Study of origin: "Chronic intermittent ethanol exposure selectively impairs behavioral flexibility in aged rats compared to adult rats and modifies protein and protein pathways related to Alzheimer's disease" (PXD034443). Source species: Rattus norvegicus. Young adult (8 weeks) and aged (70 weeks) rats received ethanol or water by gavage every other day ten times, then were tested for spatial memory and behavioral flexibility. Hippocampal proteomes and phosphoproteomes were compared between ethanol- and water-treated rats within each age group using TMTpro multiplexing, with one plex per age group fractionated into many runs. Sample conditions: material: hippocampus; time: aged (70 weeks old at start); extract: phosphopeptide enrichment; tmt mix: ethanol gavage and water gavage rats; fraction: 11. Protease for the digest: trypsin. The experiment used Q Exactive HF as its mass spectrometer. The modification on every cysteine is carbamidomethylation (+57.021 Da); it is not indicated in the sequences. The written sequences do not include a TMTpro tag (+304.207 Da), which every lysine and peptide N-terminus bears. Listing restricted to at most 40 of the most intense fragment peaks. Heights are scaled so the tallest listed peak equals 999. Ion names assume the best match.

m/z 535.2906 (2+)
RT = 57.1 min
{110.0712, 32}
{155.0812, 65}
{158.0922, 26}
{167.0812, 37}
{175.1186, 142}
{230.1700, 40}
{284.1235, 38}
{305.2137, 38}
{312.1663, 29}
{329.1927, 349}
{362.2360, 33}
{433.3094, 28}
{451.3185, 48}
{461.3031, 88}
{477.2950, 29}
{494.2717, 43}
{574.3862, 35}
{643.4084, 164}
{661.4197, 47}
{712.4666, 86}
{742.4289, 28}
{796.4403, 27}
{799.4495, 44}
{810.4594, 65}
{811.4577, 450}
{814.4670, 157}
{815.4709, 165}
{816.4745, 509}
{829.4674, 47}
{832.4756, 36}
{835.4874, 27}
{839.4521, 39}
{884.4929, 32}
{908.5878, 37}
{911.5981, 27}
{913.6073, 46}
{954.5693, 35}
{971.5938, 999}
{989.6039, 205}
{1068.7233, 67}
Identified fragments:
y1: 175.1186
y3: 329.1927
b1: 362.2360
b2: 461.3031
b3: 574.3862
y1-NH3: 158.0922
y3-NH3: 312.1663
b4-H3PO4: 643.4084
a2: 433.3094
tag ion: 305.2137
Proposed peptide: GVLS(ph)PGR
Certainty: very high, 98%
Modified residues: phosphorylation on S4 | Molecular formula: C37[13C]7H78N11[15N]2O15P | Theoretical neutral mass: 1068.5654 Da | Bond coverage: 5 of 6 | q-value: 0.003 | From protein: Inositol hexakisphosphate and diphosphoinositol-pentakisphosphate kinase 1 (Ppip5k1, P0C644) | Protein positions: 823-829 | Organism: Rattus norvegicus | Measured neutral mass: 1068.567 Da | Order not shown by the fragments: P5-G6